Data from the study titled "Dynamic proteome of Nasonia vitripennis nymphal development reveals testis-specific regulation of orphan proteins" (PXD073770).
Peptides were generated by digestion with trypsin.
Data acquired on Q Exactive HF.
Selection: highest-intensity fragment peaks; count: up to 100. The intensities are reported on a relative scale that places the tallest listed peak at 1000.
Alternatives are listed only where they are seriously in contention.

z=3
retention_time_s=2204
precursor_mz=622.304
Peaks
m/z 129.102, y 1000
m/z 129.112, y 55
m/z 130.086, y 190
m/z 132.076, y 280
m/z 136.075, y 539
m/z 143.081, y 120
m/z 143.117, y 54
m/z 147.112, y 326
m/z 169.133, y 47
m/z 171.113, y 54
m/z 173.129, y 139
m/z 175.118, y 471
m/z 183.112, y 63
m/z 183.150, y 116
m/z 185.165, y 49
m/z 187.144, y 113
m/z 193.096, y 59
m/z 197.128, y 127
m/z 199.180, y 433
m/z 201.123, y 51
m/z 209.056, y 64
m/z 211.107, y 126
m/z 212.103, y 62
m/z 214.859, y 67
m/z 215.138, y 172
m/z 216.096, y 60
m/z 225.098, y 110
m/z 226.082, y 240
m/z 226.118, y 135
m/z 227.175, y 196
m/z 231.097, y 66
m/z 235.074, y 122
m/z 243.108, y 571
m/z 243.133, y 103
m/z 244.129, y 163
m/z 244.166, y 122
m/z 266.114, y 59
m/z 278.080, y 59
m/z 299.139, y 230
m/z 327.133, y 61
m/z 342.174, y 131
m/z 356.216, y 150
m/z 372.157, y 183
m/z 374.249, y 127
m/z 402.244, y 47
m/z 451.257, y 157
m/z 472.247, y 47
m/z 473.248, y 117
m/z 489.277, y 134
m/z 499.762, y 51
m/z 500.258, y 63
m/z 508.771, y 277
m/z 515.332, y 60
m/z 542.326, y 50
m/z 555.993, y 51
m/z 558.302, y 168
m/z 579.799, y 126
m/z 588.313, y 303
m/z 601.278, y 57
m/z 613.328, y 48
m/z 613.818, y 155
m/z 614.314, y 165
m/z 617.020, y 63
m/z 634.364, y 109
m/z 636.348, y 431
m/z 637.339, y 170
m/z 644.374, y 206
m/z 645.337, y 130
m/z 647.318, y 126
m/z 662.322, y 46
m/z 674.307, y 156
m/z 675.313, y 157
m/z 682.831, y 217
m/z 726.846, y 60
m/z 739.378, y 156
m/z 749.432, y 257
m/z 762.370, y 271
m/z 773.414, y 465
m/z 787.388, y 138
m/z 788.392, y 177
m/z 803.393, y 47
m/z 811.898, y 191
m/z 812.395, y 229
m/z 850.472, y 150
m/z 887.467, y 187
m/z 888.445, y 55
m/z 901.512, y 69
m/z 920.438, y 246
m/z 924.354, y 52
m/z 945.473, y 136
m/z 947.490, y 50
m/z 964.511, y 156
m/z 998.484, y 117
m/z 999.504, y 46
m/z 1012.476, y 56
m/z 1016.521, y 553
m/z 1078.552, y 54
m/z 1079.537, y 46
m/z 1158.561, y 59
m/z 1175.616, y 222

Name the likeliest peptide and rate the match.
NQVAM[+31.9898]NPNNTIFDAKR
Chance of being right: 90%

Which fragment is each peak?
175.118 [y1], 374.249 [y3], 489.277 [y4], 636.348 [y5], 749.432 [y6], 850.472 [y7], 964.511 [y8], 1078.552 [y9], 1175.616 [y10], 588.313 [y10++], 645.337 [y11++], 726.846 [y12++], 762.370 [y13++], 811.898 [y14++], 243.108 [b2], 342.174 [b3], 472.247 [y4-NH3], 947.490 [y8-NH3], 579.799 [y10-NH3++], 803.393 [y14-NH3++], 225.098 [b2-H2O], 226.082 [b2-NH3], 129.112 [immonium R], 812.395 [y14++ 13C]

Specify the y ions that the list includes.
y1, y3, y4, y5, y6, y7, y8, y9, y10, y11, y12, y13 and y14.